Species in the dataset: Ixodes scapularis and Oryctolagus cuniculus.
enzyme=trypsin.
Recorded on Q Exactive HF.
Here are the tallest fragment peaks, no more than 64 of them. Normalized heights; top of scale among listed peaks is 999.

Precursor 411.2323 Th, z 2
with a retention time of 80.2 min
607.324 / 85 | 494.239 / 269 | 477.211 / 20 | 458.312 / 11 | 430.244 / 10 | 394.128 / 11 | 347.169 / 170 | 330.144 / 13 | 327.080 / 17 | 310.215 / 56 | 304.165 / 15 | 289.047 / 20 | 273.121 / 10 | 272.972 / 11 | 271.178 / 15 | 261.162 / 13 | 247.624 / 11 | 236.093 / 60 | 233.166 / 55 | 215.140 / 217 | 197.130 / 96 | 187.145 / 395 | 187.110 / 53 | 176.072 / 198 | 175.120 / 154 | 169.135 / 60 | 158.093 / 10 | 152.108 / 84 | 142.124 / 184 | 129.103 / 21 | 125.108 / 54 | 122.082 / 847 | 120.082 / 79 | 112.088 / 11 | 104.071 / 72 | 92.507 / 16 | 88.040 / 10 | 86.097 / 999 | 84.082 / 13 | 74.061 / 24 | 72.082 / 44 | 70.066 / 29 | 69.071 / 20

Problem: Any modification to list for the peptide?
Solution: None.

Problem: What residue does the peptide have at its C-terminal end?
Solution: Arginine, written R.

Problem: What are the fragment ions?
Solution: 175.120 y1, 347.169 y3, 494.239 y4, 247.624 y4²⁺, 607.324 y5, 304.165 y5²⁺, 215.140 b2, 158.093 y1-NH3, 273.121 y2-NH3, 330.144 y3-NH3, 477.211 y4-NH3, 197.130 b2-H2O, 310.215 b3-H2O, 187.145 a2, 233.166 int. IF-CO, 261.162 int. IF, 74.061 imm T, 86.097 imm L/I, 88.040 imm D, 112.088 imm R-NH3, 120.082 imm F

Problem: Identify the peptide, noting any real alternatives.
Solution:
#1 LTIFGDR - 95%

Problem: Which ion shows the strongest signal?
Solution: m/z: 86.097 | Ion: imm L/I | Description: the immonium ion of leucine or isoleucine

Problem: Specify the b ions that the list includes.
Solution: b2.

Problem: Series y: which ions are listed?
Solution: y1, y3, y4 and y5.

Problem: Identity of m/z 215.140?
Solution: The ion observed at m/z 215.140 is b2. It represents the first 2 residues (LT), charge 1+.